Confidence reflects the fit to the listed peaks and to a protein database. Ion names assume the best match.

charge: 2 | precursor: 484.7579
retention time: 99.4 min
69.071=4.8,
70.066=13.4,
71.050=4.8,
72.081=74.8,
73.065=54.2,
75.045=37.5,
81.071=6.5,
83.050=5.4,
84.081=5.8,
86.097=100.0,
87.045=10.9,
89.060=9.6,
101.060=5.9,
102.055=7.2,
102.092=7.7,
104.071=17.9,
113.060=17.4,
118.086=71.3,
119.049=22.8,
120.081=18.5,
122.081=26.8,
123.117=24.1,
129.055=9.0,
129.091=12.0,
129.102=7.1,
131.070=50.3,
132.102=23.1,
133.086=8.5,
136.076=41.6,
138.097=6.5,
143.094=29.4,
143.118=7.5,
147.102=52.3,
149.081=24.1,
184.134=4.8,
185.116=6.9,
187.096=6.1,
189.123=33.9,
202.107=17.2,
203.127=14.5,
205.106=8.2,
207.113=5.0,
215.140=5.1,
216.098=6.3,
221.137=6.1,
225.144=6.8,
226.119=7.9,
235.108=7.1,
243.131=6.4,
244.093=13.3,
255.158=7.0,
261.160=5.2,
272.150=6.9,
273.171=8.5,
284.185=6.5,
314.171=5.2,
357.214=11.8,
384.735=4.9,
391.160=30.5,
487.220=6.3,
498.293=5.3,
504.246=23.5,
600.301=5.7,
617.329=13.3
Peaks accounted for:
- y1, 118.086
- y2, 189.123
- b2, 244.093
- b3, 391.160
- b4, 504.246
- b5, 617.329
- b4-NH3, 487.220
- b5-NH3, 600.301
- a2, 216.098
- immonium V, 72.081
- immonium L/I, 86.097
- immonium E, 102.055
- immonium F, 120.081
- immonium Y, 136.076
Putative peptide: NEFILYAV - 98%
Intensity explained: 40% | Taxon: Homo sapiens | Order taken from the database: N1-E2

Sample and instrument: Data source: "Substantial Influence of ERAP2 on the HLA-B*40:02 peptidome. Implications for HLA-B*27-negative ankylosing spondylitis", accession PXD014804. Sample origin: Homo sapiens. Conditions of this sample: strain: HMy2.C1R transfected with HLA-B*40:02; material: B lymphoblastoid cells; extract: HLA class I-bound peptides (W6/32 immunoaffinity, acid elution). Enzyme field: none; sample not digested. Which instrument and fragmentation? Q Exactive and HCD.